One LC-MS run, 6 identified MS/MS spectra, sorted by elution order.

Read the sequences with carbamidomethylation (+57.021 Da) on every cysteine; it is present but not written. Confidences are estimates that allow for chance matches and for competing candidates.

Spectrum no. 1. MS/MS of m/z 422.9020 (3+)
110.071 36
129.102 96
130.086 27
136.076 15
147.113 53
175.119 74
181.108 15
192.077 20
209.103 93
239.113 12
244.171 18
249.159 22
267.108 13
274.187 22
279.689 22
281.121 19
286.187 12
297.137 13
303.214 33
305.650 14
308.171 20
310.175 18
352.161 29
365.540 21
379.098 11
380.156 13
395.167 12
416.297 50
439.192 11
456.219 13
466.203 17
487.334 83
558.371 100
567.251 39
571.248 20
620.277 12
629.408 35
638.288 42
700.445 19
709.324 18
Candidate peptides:
* ATHEQAAAALKR | 98%
Calculated monoisotopic mass: 1265.6840 Da
From protein: Disks large homolog 3 (DLG3, Q92796)
Position in protein: 443-454
Taxon: Homo sapiens
Explained peaks: {"y1": 175.119, "y2": 303.214, "y3": 416.297, "y4": 487.334, "y4 2+": 244.171, "y5": 558.371, "y5 2+": 279.689, "y6": 629.408, "y7": 700.445, "y10 3+": 365.540, "b4": 439.192, "b5": 567.251, "b6": 638.288, "b7": 709.324, "y2-NH3": 286.187, "b6-H2O": 620.277, "internal-TH": 239.113, "internal-HE": 267.108, "internal-HEQ": 395.167, "internal-HEQA": 466.203, "immonium H": 110.071}

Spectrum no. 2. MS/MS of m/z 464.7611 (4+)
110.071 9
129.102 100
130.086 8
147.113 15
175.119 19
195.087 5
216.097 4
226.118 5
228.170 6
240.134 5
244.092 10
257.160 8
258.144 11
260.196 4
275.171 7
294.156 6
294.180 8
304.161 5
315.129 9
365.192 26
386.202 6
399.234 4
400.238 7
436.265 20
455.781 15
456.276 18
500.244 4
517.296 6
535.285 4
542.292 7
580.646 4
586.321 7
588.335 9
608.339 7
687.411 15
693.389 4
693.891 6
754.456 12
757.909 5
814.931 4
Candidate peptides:
* VKNEAVKQQDKALEQK | 99%
Calculated monoisotopic mass: 1855.0163 Da
From protein: Microtubule-associated protein 1A (MAP1A, P78559)
Position in protein: 1396-1411
Taxon: Homo sapiens
Explained peaks: {"y1": 147.113, "y2": 275.171, "y4": 517.296, "y5": 588.335, "y10 2+": 608.339, "y12 2+": 693.389, "y13 2+": 757.909, "y14 2+": 814.931, "y15 3+": 586.321, "b2": 228.170, "b5": 542.292, "y1-H2O": 129.102, "y1-NH3": 130.086, "y2-H2O": 257.160, "y2-NH3": 258.144, "y3-H2O": 386.202, "y9-H2O 2+": 535.285, "internal-NEA": 315.129, "internal-KQQD": 500.244, "y12 2+ isotope": 693.891}

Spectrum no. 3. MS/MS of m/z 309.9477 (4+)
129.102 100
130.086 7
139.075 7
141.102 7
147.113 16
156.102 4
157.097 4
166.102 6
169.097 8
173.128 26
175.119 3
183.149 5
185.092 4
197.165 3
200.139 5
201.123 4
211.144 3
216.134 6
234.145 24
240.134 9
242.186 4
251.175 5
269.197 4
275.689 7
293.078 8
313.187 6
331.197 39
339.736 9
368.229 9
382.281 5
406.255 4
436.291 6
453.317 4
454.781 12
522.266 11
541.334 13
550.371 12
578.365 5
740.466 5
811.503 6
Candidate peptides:
* SLKPAAKPLPSK | 99%
Calculated monoisotopic mass: 1235.7602 Da
From protein: Microtubule-associated protein 1B (MAP1B, P46821)
Position in protein: 544-555
Taxon: Homo sapiens
Explained peaks: {"y1": 147.113, "y2": 234.145, "y3": 331.197, "y3 2+": 166.102, "y5": 541.334, "y7": 740.466, "y8": 811.503, "y8 2+": 406.255, "y9 2+": 454.781, "b2": 201.123, "y1-H2O": 129.102, "y1-NH3": 130.086, "y2-H2O": 216.134, "y3-H2O": 313.187, "y3-H2O 2+": 157.097, "a2": 173.128, "internal-PA-CO": 141.102, "internal-PA": 169.097, "internal-PL-CO": 183.149, "internal-PS": 185.092, "internal-AK": 200.139, "internal-PL": 211.144, "internal-PAA": 240.134, "internal-LK": 242.186, "internal-KPAA": 368.229, "internal-KPLP": 436.291, "internal-PAAKPL": 578.365}

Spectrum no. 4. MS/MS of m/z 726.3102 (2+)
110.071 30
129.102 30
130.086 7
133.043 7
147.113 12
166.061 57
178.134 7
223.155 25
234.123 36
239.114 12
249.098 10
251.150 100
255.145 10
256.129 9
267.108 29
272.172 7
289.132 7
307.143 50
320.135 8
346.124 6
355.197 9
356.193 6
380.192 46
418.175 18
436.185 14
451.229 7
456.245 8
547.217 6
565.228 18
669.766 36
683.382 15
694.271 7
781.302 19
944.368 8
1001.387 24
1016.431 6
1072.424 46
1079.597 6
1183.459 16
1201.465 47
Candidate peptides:
* IHEAGYSEEECK | 99%
Calculated monoisotopic mass: 1450.6035 Da
From protein: Guanine nucleotide-binding protein G(i) subunit alpha-1 (GNAI1, P63096)
Position in protein: 56-67
Taxon: Homo sapiens
Explained peaks: {"y1": 147.113, "y2": 307.143, "y3": 436.185, "y4": 565.228, "y5": 694.271, "y6": 781.302, "y7": 944.368, "y8": 1001.387, "y9": 1072.424, "y10": 1201.465, "y11 2+": 669.766, "b2": 251.150, "b3": 380.192, "b4": 451.229, "b9": 1016.431, "y1-H2O": 129.102, "y1-NH3": 130.086, "y2-H2O": 289.132, "y3-H2O": 418.175, "y4-H2O": 547.217, "y10-H2O": 1183.459, "a2": 223.155, "internal-HE-CO": 239.114, "internal-HE-H2O": 249.098, "internal-HE": 267.108, "internal-SEE": 346.124, "immonium H": 110.071, "immonium C(cam)": 133.043}

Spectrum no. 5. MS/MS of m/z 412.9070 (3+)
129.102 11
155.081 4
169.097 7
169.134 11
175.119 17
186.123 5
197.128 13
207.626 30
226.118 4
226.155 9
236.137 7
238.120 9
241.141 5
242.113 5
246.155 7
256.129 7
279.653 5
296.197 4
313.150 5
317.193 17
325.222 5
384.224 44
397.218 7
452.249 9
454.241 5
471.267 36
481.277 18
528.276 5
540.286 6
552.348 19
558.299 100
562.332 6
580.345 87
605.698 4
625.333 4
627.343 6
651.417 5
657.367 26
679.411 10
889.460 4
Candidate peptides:
* KPSAPVVSGPAAR | 99%
Calculated monoisotopic mass: 1235.6986 Da
Explained peaks: {"y1": 175.119, "y2": 246.155, "y3": 317.193, "y4 2+": 207.626, "y5": 471.267, "y5 2+": 236.137, "y6": 558.299, "y6 2+": 279.653, "y7": 657.367, "b2": 226.155, "b4": 384.224, "b5": 481.277, "b5 2+": 241.141, "b6": 580.345, "b7": 679.411, "y4-NH3": 397.218, "y5-NH3": 454.241, "y6-H2O": 540.286, "b6-H2O": 562.332, "b10-NH3 2+": 452.249, "a6": 552.348, "a7": 651.417, "internal-GP": 155.081, "internal-AP": 169.097, "internal-PV-CO": 169.134, "internal-PV": 197.128, "internal-GPA": 226.118, "internal-PSA-H2O": 238.120, "internal-SGP": 242.113, "internal-PSA": 256.129, "internal-PVV": 296.197, "internal-SGPA": 313.150}

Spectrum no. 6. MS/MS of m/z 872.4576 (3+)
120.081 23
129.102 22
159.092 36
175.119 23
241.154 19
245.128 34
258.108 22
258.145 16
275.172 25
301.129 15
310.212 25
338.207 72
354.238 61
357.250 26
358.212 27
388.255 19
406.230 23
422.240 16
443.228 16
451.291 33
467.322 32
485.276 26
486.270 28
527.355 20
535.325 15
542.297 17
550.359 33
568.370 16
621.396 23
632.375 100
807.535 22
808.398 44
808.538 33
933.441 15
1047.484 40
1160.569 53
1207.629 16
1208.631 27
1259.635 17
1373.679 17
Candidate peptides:
* VRPDYLKAIWNVINWENVTER | 90%
Calculated monoisotopic mass: 2614.3656 Da
From protein: Superoxide dismutase [Mn], mitochondrial (SOD2, P04179)
Position in protein: 196-216
Taxon: Homo sapiens
Explained peaks: {"y1": 175.119, "y7": 933.441, "y8": 1047.484, "y9": 1160.569, "y10": 1259.635, "y11": 1373.679, "y4-H2O": 486.270, "b2-NH3 2+": 120.081, "immonium W": 159.092}

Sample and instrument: Biological source: Homo sapiens. Recorded for this sample: clinical group: histologically normal; time: adult; material: frontal cortex; extract: basic reversed-phase peptide fractionation; method: basic reversed-phase fractionation, LTQ Orbitrap Elite; fraction: 11. Acquired with HCD fragmentation.